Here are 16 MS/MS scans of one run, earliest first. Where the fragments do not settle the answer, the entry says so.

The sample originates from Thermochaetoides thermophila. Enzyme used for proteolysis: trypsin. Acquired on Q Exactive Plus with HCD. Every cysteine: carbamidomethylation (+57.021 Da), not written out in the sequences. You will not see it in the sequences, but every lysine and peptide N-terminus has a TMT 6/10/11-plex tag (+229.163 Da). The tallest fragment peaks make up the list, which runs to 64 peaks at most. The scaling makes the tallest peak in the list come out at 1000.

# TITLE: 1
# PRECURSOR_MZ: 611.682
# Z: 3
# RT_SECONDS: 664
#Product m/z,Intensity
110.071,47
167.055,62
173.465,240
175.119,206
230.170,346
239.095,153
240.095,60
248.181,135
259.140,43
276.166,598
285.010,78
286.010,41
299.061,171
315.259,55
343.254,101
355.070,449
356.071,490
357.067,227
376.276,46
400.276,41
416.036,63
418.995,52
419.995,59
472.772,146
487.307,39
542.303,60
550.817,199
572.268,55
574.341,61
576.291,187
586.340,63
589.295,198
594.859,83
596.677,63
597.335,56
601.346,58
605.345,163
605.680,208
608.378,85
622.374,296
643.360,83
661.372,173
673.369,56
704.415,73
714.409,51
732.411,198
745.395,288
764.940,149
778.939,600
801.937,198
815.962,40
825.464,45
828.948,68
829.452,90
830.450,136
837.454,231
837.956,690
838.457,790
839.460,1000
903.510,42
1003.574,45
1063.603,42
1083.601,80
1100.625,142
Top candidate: LGSSSAPGKPSETR picked at isotope +1
Confidence: 99%
Interpreted peaks:
175.119: y1+
276.166: y2+
589.295: y5+
1003.574: y7+
1100.625: y8+
550.817: y8++
586.340: y9++
673.369: y11++
745.395: y13++
343.254: b1+
400.276: b2+
487.307: b3+
574.341: b4+
661.372: b5+
732.411: b6+
622.374: b9++
714.409: b11++
778.939: b12++
259.140: y2-NH3+
572.268: y5-NH3+
1083.601: y8-NH3+
542.303: y8-NH3++
643.360: b5-H2O+
315.259: a1+
704.415: a6+
605.345: prec-H2O+++
825.464: int. PGKPSE
230.170: intact tag
605.680: prec-H2O+++ isotope

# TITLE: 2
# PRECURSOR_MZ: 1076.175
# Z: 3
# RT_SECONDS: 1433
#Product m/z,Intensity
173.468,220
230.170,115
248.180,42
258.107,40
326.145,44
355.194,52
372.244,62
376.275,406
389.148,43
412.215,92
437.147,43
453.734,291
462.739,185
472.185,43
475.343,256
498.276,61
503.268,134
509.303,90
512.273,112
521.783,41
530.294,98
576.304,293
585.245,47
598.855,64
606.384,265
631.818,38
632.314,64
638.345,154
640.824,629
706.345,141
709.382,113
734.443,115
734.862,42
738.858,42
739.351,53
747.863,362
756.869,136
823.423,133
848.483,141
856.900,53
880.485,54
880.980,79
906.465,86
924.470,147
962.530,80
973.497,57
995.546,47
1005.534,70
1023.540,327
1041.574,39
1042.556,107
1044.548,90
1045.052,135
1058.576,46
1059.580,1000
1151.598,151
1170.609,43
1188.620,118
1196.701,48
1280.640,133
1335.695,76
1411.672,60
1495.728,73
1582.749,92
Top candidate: AAHEANTVQEMTMSCFEPNNQMVK picked at isotope +1
Confidence: 99%
Interpreted peaks:
376.275: y1+
475.343: y2+
606.384: y3+
734.443: y4+
848.483: y5+
962.530: y6+
1059.580: y7+
530.294: y7++
1188.620: y8+
1335.695: y9+
1495.728: y10+
1582.749: y11+
372.244: b2+
509.303: b3+
638.345: b4+
709.382: b5+
355.194: b5++
823.423: b6+
412.215: b6++
924.470: b7+
462.739: b7++
1023.540: b8+
512.273: b8++
1151.598: b9+
576.304: b9++
1280.640: b10+
640.824: b10++
1411.672: b11+
706.345: b11++
756.869: b12++
1042.556: y7-NH3+
521.783: y7-NH3++
1170.609: y8-H2O+
906.465: b7-H2O+
453.734: b7-H2O++
1005.534: b8-H2O+
503.268: b8-H2O++
631.818: b10-H2O++
632.314: b10-NH3++
747.863: b12-H2O++
856.900: b14-H2O++
995.546: a8+
258.107: int. QE
326.145: int. PNN
389.148: int. QEM
437.147: int. CFE
585.245: int. PNNQM
230.170: intact tag

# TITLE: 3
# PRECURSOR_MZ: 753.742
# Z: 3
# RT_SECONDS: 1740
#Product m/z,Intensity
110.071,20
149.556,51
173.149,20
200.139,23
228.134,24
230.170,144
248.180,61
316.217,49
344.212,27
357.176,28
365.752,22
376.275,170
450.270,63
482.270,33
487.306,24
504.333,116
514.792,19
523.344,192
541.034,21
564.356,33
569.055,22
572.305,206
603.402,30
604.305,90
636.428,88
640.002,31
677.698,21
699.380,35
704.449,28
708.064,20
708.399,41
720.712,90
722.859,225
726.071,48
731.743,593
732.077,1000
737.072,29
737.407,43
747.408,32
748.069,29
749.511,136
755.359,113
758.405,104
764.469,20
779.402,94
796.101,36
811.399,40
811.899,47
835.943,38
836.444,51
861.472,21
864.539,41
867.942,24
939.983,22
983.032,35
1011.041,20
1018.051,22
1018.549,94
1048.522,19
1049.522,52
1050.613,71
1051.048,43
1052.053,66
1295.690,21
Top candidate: NM[+15.9949]KDEDWDLIFK picked at isotope +2
Confidence: 99%
Interpreted peaks:
376.275: y1+
523.344: y2+
636.428: y3+
749.511: y4+
864.539: y5+
1050.613: y6+
344.212: b1+
482.270: b4++
604.305: b6++
811.399: b9++
867.942: b10++
316.217: a1+
731.743: prec-CH4SO+++
230.170: intact tag
732.077: prec-CH4SO+++ isotope
811.899: b9++ isotope

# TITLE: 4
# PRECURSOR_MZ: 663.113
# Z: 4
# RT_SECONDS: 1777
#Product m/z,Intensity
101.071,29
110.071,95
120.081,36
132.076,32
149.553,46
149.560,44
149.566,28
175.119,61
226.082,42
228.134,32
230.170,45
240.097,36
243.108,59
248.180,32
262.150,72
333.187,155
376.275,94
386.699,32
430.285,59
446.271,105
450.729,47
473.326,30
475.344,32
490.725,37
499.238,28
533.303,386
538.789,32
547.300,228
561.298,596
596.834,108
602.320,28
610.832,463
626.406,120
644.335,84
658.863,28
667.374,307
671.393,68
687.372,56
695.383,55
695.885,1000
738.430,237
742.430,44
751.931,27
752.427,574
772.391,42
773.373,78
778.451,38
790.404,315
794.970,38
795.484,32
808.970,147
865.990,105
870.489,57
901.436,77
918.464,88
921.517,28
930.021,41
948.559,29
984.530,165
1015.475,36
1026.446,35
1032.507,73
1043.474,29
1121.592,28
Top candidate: ALQEAQNHVLGLINQQESLASR picked at isotope +1
Confidence: 99%
Interpreted peaks:
175.119: y1+
262.150: y2+
333.187: y3+
446.271: y4+
533.303: y5+
790.404: y7+
918.464: y8+
1032.507: y9+
671.393: b4+
742.430: b5+
870.489: b6+
984.530: b7+
1121.592: b8+
561.298: b8++
610.832: b9++
667.374: b10++
695.885: b11++
752.427: b12++
808.970: b13++
865.990: b14++
930.021: b15++
644.335: y6-H2O+
772.391: y7-H2O+
773.373: y7-NH3+
386.699: y7-H2O++
901.436: y8-NH3+
450.729: y8-H2O++
1015.475: y9-NH3+
602.320: b9-NH3++
658.863: b10-NH3++
687.372: b11-NH3++
228.134: int. IN
243.108: int. QN
101.071: immonium Q
110.071: immonium H
230.170: intact tag

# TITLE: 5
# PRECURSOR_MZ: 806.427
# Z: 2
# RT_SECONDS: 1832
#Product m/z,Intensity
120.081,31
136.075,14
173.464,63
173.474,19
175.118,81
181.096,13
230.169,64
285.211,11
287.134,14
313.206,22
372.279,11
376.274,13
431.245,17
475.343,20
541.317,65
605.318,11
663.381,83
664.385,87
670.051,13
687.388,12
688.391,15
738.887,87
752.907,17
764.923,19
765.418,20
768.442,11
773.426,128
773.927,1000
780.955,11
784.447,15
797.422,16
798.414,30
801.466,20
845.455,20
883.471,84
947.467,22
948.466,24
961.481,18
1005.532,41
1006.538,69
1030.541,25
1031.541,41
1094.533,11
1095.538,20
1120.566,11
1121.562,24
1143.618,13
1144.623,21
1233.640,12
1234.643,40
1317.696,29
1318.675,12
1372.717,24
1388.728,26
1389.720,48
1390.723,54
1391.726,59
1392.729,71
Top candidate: M[+15.9949]LDINDFIVER picked at isotope +2
Confidence: 85%
Interpreted peaks:
175.118: y1+
663.381: y5+
1005.532: y8+
1120.566: y9+
1233.640: y10+
605.318: b3+
947.467: b6+
1094.533: b7+
287.134: y2-NH3+
541.317: b3-CH4SO+
768.442: b5-CH4SO+
883.471: b6-CH4SO+
1030.541: b7-CH4SO+
1143.618: b8-CH4SO+
773.426: prec-CH4SO++
120.081: immonium F
230.169: intact tag
664.385: y5+ isotope
773.927: prec-CH4SO++ isotope
948.466: b6+ isotope
1006.538: y8+ isotope
1031.541: b7-CH4SO+ isotope
1095.538: b7+ isotope
1121.562: y9+ isotope
1144.623: b8-CH4SO+ isotope
1234.643: y10+ isotope

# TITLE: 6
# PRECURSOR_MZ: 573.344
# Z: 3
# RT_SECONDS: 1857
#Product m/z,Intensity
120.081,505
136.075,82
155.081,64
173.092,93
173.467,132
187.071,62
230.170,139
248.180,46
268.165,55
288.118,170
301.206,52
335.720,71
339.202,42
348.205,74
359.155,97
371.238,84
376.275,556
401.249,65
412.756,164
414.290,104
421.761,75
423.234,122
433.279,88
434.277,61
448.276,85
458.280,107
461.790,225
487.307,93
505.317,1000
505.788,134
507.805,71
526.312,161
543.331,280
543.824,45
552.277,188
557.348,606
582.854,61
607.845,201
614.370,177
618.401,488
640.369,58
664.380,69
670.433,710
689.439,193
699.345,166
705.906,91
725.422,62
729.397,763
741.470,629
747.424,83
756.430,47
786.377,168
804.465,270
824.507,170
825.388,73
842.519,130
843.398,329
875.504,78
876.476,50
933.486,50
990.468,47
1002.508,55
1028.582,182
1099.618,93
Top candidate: DLVLATADALEK picked at isotope +1
Confidence: 99%
Interpreted peaks:
376.275: y1+
505.317: y2+
618.401: y3+
689.439: y4+
804.465: y5+
875.504: y6+
458.280: b2+
557.348: b3+
670.433: b4+
741.470: b5+
842.519: b6+
1028.582: b8+
1099.618: b9+
487.307: y2-H2O+
824.507: b6-H2O+
155.081: int. AT-H2O
173.092: int. AT
187.071: int. AD
288.118: int. TAD
359.155: int. ATAD
230.170: intact tag

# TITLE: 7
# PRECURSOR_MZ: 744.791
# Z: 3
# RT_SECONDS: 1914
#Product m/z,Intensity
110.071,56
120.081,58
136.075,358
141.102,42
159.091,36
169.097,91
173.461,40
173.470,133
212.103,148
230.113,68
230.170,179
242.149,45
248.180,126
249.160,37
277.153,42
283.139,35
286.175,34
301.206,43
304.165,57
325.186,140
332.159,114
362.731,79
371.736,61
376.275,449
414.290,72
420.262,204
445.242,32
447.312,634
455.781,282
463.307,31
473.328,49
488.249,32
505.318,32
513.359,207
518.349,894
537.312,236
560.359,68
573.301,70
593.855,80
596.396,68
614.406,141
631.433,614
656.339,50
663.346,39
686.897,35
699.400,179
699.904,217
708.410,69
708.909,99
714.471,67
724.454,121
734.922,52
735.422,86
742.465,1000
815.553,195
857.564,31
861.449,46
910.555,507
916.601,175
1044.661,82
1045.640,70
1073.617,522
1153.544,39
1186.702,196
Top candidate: ALVTQPAYLQTALIAAK picked at isotope +2
Confidence: 99%
Interpreted peaks:
376.275: y1+
447.312: y2+
518.349: y3+
631.433: y4+
815.553: y6+
916.601: y7+
1044.661: y8+
301.206: b1+
414.290: b2+
513.359: b3+
614.406: b4+
742.465: b5+
910.555: b7+
1073.617: b8+
1186.702: b9+
596.396: b4-H2O+
724.454: b5-H2O+
714.471: a5+
141.102: int. PA-CO
169.097: int. PA
212.103: int. TQ-H2O
230.113: int. TQ
242.149: int. LQ
249.160: int. YL-CO
277.153: int. YL
286.175: int. TAL
332.159: int. PAY
445.242: int. PAYL
573.301: int. PAYLQ
136.075: immonium Y
230.170: intact tag

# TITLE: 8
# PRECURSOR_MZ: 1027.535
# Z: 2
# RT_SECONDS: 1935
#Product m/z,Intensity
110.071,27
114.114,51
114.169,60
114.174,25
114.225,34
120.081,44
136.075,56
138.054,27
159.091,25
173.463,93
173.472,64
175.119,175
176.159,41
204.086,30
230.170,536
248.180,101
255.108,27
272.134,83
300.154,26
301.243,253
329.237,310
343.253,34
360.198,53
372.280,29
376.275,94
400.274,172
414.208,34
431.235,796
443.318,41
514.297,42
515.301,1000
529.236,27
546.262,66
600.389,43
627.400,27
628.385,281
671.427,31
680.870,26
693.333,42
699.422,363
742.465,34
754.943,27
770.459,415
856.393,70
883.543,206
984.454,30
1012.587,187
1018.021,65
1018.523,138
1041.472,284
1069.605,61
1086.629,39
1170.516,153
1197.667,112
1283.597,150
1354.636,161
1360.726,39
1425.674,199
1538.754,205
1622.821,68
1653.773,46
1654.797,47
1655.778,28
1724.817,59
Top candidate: VADIAALEGQYFDAANR picked at isotope +1
Confidence: 99%
Interpreted peaks:
175.119: y1+
360.198: y3+
431.235: y4+
546.262: y5+
693.333: y6+
856.393: y7+
984.454: y8+
1041.472: y9+
1170.516: y10+
1283.597: y11+
1354.636: y12+
1425.674: y13+
1538.754: y14+
1653.773: y15+
1724.817: y16+
329.237: b1+
400.274: b2+
515.301: b3+
628.385: b4+
699.422: b5+
770.459: b6+
883.543: b7+
1012.587: b8+
1069.605: b9+
1197.667: b10+
1360.726: b11+
1622.821: b13+
272.134: y2-NH3+
414.208: y4-NH3+
529.236: y5-NH3+
301.243: a1+
372.280: a2+
600.389: a4+
671.427: a5+
742.465: a6+
1018.021: prec-H2O++
1018.523: prec-NH3++
300.154: int. ADI
120.081: immonium F
136.075: immonium Y
230.170: intact tag

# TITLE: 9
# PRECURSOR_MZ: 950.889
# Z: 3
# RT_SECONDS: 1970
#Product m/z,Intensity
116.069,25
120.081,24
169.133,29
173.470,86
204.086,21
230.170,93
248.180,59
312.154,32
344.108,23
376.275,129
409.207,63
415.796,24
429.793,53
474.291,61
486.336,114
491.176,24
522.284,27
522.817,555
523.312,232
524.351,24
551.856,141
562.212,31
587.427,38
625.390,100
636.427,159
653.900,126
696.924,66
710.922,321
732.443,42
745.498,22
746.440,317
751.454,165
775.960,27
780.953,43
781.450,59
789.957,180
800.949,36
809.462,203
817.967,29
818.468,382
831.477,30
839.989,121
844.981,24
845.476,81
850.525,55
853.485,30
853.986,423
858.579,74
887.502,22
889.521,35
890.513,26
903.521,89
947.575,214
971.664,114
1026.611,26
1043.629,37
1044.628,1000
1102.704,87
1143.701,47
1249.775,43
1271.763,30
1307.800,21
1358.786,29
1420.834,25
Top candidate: KGTLIMFGNASGAVPPVDLFK picked at isotope +1
Confidence: 99%
Interpreted peaks:
376.275: y1+
636.427: y3+
751.454: y4+
850.525: y5+
947.575: y6+
474.291: y6++
1044.628: y7+
522.817: y7++
1143.701: y8+
1271.763: y10+
1358.786: y11+
800.949: y14++
587.427: b1+
745.498: b3+
858.579: b4+
429.793: b4++
971.664: b5+
486.336: b5++
1102.704: b6+
551.856: b6++
1249.775: b7+
625.390: b7++
653.900: b8++
1420.834: b9+
710.922: b9++
746.440: b10++
789.957: b11++
818.468: b12++
853.986: b13++
903.521: b14++
1026.611: y7-H2O+
780.953: b11-H2O++
781.450: b11-NH3++
809.462: b12-H2O++
844.981: b13-H2O++
845.476: b13-NH3++
312.154: int. PVD
409.207: int. PPVD
120.081: immonium F
230.170: intact tag

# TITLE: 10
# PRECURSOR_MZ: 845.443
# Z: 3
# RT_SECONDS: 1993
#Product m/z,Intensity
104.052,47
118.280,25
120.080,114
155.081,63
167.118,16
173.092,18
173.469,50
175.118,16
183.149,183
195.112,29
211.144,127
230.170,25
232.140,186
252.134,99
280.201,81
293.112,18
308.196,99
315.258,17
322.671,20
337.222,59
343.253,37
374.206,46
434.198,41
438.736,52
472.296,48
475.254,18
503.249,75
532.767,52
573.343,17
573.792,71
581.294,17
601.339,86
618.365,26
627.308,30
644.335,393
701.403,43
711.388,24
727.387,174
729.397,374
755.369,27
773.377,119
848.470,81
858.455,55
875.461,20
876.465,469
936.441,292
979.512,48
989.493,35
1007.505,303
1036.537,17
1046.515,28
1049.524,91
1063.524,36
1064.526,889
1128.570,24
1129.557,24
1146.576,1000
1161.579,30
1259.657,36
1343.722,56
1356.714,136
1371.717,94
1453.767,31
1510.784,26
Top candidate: IEEQFMGPP[+15.9949]IPLYEPISDGR picked at isotope +1
Confidence: 55%
Competing matches: IEEQFMGP[+15.9949]PIPLYEPISDGR picked at isotope +1 - 30%; IEEQFM[+15.9949]GPPIPLYEPISDGR picked at isotope +1 - 5%
Positional isomers that this scan does not fully resolve.
Interpreted peaks, assuming the first:
175.118: y1+
232.140: y2+
434.198: y4+
644.335: y6+
322.671: y6++
773.377: y7+
936.441: y8+
1049.524: y9+
1146.576: y10+
573.792: y10++
1259.657: y11+
343.253: b1+
472.296: b2+
601.339: b3+
729.397: b4+
876.465: b5+
1007.505: b6+
1064.526: b7+
1161.579: b8+
627.308: y6-NH3+
755.369: y7-H2O+
1128.570: y10-H2O+
1129.557: y10-NH3+
711.388: b4-H2O+
858.455: b5-H2O+
989.493: b6-H2O+
1046.515: b7-H2O+
315.258: a1+
573.343: a3+
701.403: a4+
848.470: a5+
979.512: a6+
1036.537: a7+
155.081: int. GP
183.149: int. IP-CO
211.144: int. IP
293.112: int. YE
374.206: int. PLY
503.249: int. PLYE
104.052: immonium M
120.080: immonium F
230.170: intact tag

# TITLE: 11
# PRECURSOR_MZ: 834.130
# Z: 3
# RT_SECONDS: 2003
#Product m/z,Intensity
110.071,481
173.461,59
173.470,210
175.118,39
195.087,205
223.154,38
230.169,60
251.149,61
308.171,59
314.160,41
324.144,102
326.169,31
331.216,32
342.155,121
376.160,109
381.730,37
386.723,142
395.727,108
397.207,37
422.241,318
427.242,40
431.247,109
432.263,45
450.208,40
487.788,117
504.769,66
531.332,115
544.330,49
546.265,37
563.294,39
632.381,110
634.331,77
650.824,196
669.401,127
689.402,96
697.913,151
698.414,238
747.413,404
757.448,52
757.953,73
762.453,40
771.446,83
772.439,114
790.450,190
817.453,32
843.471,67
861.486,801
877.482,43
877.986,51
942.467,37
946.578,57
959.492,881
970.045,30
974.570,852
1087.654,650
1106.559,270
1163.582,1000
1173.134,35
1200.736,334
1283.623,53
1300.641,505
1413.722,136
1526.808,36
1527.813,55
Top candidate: TTVTGTALLIHGFPDLALGW[+31.9898]R
Confidence: 90%
Interpreted peaks:
175.118: y1+
450.208: y3+
563.294: y4+
634.331: y5+
747.413: y6+
959.492: y8+
1106.559: y9+
1163.582: y10+
1300.641: y11+
650.824: y11++
1413.722: y12+
1526.808: y13+
331.216: b1+
432.263: b2+
531.332: b3+
632.381: b4+
689.402: b5+
790.450: b6+
861.486: b7+
974.570: b8+
1087.654: b9+
1200.736: b10+
669.401: b11++
697.913: b12++
771.446: b13++
877.482: b15++
376.160: y2-NH3+
546.265: y4-NH3+
942.467: y8-NH3+
1283.623: y11-NH3+
772.439: b6-H2O+
843.471: b7-H2O+
762.453: a6+
946.578: a8+
195.087: int. HG
223.154: int. IH-CO
251.149: int. IH
308.171: int. IHG
326.169: int. PDL
342.155: int. HGF
397.207: int. PDLA
110.071: immonium H
230.169: intact tag
698.414: b12++ isotope
877.986: b15++ isotope
1527.813: y13+ isotope

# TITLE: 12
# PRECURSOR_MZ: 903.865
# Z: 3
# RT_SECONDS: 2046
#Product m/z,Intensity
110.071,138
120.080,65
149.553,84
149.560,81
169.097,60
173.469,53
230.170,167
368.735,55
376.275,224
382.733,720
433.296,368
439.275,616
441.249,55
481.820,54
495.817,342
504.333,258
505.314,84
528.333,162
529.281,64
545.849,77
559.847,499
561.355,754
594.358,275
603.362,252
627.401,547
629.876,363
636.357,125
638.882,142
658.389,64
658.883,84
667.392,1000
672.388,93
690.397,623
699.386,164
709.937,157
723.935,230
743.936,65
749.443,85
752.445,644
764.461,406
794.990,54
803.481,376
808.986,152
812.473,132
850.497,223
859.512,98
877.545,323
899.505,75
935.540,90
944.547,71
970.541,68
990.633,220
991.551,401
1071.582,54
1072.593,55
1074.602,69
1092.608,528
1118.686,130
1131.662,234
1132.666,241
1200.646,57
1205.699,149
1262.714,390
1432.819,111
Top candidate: AQVVHLLQSAGLGLTSTLEGAGK picked at isotope +1
Confidence: 99%
Interpreted peaks:
376.275: y1+
433.296: y2+
504.333: y3+
561.355: y4+
690.397: y5+
803.481: y6+
991.551: y8+
1092.608: y9+
1262.714: y11+
1432.819: y13+
528.333: b3+
627.401: b4+
764.461: b5+
382.733: b5++
877.545: b6+
439.275: b6++
990.633: b7+
495.817: b7++
1118.686: b8+
559.847: b8++
603.362: b9++
638.882: b10++
667.392: b11++
723.935: b12++
752.445: b13++
808.986: b14++
859.512: b15++
672.388: y5-H2O+
1131.662: y21-H2O++
594.358: b9-H2O++
629.876: b10-H2O++
658.389: b11-H2O++
658.883: b11-NH3++
743.936: b13-NH3++
850.497: b15-H2O++
944.547: b17-H2O++
110.071: immonium H
230.170: intact tag

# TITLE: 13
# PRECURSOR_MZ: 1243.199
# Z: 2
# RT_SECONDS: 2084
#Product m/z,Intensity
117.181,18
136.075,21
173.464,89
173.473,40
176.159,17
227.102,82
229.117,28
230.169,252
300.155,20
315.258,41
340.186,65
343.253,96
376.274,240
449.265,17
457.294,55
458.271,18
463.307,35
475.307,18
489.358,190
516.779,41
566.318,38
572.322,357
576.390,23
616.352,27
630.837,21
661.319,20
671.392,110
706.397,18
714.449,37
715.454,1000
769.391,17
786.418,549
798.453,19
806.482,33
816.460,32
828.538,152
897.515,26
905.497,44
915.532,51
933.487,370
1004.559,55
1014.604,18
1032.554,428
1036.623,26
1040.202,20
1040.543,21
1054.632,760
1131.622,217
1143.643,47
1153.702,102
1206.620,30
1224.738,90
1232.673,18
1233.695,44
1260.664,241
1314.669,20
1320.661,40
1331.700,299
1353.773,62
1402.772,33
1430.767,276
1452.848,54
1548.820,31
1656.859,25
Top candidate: LNDVDFVVEAVPEIPELK picked at isotope +1
Confidence: 99%
Interpreted peaks:
376.274: y1+
489.358: y2+
715.454: y4+
828.538: y5+
1054.632: y7+
1153.702: y8+
1224.738: y9+
1353.773: y10+
1452.848: y11+
343.253: b1+
457.294: b2+
572.322: b3+
671.392: b4+
786.418: b5+
933.487: b6+
1032.554: b7+
1131.622: b8+
1260.664: b9+
1331.700: b10+
1430.767: b11+
1656.859: b13+
1036.623: y7-H2O+
769.391: b5-NH3+
1314.669: b10-NH3+
315.258: a1+
905.497: a6+
1004.559: a7+
1232.673: a9+
1402.772: a11+
1233.695: prec-H2O++
227.102: int. PE
229.117: int. VE
300.155: int. VEA
340.186: int. PEI
230.169: intact tag

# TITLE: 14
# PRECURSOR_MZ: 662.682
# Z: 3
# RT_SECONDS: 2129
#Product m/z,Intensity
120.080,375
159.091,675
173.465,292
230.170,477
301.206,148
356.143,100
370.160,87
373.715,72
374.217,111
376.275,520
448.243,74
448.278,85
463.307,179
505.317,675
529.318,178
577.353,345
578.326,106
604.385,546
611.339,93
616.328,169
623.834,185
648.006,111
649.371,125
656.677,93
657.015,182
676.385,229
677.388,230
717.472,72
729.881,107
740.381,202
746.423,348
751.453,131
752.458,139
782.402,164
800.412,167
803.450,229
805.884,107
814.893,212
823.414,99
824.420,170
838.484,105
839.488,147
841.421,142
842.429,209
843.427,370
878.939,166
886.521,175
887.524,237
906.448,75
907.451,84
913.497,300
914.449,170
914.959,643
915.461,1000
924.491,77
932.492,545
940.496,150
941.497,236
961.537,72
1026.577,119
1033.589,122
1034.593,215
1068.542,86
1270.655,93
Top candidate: no confident match

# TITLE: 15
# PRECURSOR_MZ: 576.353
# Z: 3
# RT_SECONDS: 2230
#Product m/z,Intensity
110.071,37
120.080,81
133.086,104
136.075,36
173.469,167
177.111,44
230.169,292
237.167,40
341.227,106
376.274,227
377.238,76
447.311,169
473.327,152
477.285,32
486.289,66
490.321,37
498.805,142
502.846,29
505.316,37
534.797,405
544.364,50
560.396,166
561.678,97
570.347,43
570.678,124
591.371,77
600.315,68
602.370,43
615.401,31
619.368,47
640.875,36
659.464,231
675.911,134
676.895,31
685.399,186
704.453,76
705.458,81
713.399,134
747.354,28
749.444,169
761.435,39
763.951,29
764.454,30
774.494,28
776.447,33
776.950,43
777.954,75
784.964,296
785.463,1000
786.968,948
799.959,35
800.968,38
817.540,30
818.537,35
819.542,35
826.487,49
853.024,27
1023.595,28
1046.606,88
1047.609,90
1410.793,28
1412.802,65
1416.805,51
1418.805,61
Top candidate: FLTILNDVLAK with a sodium ion in place of a proton (+21.982 Da); the site is not settled
Confidence: 90%
Interpreted peaks:
376.274: y1+
447.311: y2+
560.396: y3+
659.464: y4+
1023.595: y7+
619.368: y9++
675.911: y10++
377.238: b1+
490.321: b2+
591.371: b3+
704.453: b4+
817.540: b5+
570.347: prec-H2O+++
570.678: prec-NH3+++
120.080: immonium F
230.169: intact tag

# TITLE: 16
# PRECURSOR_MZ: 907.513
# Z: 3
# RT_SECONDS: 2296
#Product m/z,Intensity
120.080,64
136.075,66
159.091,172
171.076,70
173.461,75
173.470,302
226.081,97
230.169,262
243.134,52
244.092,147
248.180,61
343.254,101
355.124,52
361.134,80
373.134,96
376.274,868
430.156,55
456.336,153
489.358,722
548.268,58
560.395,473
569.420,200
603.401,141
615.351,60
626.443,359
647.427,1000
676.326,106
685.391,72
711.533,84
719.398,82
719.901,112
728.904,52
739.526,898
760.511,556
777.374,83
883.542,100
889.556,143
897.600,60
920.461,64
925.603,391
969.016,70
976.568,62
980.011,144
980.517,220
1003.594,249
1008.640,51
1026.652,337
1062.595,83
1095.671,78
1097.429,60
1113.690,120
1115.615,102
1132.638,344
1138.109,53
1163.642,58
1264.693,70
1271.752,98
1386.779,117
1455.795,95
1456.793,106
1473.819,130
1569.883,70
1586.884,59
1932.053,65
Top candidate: LLLGIWTSGTDSIENELSALK picked at isotope +2
Confidence: 99%
Interpreted peaks:
376.274: y1+
489.358: y2+
560.395: y3+
647.427: y4+
760.511: y5+
889.556: y6+
1003.594: y7+
1132.638: y8+
343.254: b1+
456.336: b2+
569.420: b3+
626.443: b4+
739.526: b5+
925.603: b6+
1026.652: b7+
1113.690: b8+
1271.752: b10+
1386.779: b11+
1473.819: b12+
1586.884: b13+
1115.615: y8-NH3+
1008.640: b7-H2O+
1095.671: b8-H2O+
1455.795: b12-H2O+
711.533: a5+
226.081: int. EN-H2O
243.134: int. IE
244.092: int. EN
355.124: int. ENE-H2O
361.134: int. SGTD
373.134: int. ENE
159.091: immonium W
230.169: intact tag
1456.793: b12-H2O+ isotope